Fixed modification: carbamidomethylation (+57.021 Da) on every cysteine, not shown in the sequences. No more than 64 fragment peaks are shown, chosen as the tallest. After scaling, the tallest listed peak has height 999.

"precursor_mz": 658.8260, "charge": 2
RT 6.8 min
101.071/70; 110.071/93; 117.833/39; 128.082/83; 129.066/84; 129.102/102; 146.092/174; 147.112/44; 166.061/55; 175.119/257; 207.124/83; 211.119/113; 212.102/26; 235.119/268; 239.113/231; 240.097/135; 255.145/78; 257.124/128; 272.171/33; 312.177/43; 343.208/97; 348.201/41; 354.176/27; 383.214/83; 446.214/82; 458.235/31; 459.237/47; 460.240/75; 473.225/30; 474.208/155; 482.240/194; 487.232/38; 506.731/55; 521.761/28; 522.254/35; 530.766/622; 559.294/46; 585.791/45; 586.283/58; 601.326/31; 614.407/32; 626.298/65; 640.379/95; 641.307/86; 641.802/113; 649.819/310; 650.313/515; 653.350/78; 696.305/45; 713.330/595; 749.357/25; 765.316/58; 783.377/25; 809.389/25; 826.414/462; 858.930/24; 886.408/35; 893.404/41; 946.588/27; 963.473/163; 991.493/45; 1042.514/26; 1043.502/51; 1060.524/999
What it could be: {"QQPHISNEAHR": 0.99}
Precursor error: -0.5 ppm
Matched intensity: 74%
Bonds covered: 8 of 10
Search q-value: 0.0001
Residues the ladder does not order: N7-E8
Labelled peaks: 1060.524 y9; 530.766 y9++; 713.330 y6; 650.313 precursor-NH3++; 826.414 y7; 649.819 precursor-H2O++; 235.119 internal PH; 175.119 y1; 239.113 b2-H2O; 482.240 y8++; 963.473 y8; 474.208 b4-NH3; 240.097 b2-NH3; 257.124 b2; 110.071 imm. H; 383.214 y3; 207.124 internal PH-CO; 101.071 a1; 626.298 y5; 586.283 y10-NH3++; 1043.502 y9-NH3; 585.791 y10-H2O++; 696.305 y6-NH3; 312.177 y2; 348.201 internal PHI; 522.254 y9-NH3++; 473.225 b4-H2O; 521.761 y9-H2O++; 354.176 b3; 1042.514 y9-H2O; 809.389 y7-NH3

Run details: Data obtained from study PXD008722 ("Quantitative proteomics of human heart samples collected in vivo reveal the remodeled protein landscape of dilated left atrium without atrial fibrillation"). This sample is of Homo sapiens origin. The sample: material: right atrium biopsy; clinical group: mitral valve regurgitation; fraction: 9. Digestion was done with trypsin. Data were collected with HCD fragmentation on Q Exactive.